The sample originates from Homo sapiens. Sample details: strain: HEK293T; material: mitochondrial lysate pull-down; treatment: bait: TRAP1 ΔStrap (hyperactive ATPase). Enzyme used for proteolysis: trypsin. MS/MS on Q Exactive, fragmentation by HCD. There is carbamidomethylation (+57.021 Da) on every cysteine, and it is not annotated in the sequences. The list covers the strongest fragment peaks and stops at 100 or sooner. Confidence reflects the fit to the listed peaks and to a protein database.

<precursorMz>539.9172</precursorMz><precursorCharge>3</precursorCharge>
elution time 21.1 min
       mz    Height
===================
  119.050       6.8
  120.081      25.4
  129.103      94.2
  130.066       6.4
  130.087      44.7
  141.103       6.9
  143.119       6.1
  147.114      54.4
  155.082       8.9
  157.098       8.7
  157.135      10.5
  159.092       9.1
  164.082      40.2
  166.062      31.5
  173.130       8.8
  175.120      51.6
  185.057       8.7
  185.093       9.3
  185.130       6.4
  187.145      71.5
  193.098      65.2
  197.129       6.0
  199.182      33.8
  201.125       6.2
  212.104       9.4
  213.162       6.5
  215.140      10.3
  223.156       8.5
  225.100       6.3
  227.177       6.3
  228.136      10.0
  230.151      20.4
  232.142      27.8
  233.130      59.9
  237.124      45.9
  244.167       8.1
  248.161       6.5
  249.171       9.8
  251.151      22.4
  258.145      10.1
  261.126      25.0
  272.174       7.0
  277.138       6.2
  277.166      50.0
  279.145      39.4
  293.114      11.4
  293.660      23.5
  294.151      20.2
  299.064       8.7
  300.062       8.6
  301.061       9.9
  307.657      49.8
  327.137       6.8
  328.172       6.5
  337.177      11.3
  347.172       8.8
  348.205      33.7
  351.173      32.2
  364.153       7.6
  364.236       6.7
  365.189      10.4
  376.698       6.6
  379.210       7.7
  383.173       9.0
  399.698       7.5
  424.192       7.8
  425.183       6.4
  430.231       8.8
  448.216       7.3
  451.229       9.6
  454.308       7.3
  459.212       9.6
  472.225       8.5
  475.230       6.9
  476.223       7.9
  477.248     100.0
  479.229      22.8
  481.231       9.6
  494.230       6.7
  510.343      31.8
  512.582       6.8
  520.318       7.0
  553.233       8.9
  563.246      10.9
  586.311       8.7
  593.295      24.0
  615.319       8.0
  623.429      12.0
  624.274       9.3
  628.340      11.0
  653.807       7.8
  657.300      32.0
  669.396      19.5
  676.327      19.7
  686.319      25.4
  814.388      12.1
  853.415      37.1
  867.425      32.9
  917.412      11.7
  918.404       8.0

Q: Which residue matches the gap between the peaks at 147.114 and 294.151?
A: The gap equals 147.037 and corresponds to methionine (M) with oxidation, which has a residue mass of 147.035.

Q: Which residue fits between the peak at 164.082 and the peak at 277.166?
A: The observed gap, 113.084, agrees with the residue mass of leucine or isoleucine (L/I), 113.084.

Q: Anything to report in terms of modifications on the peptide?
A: Reportable modification: yes; an acetaldehyde adduct on the N-terminus and oxidation on M12.

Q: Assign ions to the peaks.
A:
147.114 y1
294.151 y2
365.189 y3
494.230 y4
657.300 y5
917.412 y7
459.212 y7(2+)
164.082 b1
277.166 b2
348.205 b3
477.248 b4
307.657 b5(2+)
351.173 b6(2+)
399.698 b7(2+)
481.231 b8(2+)
129.103 y1-H2O
130.087 y1-NH3
230.151 y2-CH4SO
430.231 y4-CH4SO
476.223 y4-H2O
593.295 y5-CH4SO
853.415 y7-CH4SO
472.225 b8-H2O(2+)
249.171 a2
364.153 int(YEA)
424.192 int(PYY)
425.183 int(AEHS)
451.229 int(LAEH)
553.233 int(PYYE)

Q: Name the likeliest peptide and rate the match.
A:
1. (+26)-HLAEHSPYYEAM(ox)K, 90%